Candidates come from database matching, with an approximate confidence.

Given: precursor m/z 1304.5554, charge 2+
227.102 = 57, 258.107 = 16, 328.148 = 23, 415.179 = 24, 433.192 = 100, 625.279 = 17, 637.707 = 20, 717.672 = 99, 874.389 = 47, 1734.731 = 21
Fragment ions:
* 433.192 = y4
* 1734.731 = y16
* 258.107 = b3 +AAD
* 874.389 = b9
* 415.179 = y4-H2O
* 227.102 = EP internal
* 328.148 = PET internal
* 625.279 = PDSEPV internal
Top hit: AADVTESEAPDSEPVYEAADQPETS
Conf.: toss-up

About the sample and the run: Organism of origin: Xenopus laevis. Protease used: trypsin. The measurements were made on Q Exactive Plus.